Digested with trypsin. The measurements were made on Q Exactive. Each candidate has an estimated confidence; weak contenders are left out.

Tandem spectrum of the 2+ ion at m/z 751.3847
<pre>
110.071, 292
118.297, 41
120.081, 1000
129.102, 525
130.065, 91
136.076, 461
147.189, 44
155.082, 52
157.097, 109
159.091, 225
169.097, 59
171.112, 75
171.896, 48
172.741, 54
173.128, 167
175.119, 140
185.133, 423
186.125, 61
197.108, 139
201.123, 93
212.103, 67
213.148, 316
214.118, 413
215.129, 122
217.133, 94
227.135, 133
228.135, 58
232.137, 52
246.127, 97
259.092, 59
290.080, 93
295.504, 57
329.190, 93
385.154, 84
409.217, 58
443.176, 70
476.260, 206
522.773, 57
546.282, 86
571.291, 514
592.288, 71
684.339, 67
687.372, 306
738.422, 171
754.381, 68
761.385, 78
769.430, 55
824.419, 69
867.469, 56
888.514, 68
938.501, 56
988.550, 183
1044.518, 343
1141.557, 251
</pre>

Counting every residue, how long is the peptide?
Number of residues: 13.

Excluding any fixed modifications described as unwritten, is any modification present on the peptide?
No, nothing to report.

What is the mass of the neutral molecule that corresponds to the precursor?
That works out to 1500.755 Da: (m/z − 1.00728) × 2.

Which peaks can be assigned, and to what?
mz,ion
175.119,y1
232.137,y2
329.190,y3
476.260,y4
761.385,y7
1044.518,y9
522.773,y9^2
1141.557,y10
571.291,y10^2
214.118,b2
186.125,a2
120.081,imm F
159.091,imm W

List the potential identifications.
VNFPPWGIDFPGR (99%)

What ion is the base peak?
Ion: imm F. m/z: 120.081. Corresponds to the immonium ion of phenylalanine.

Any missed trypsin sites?
None.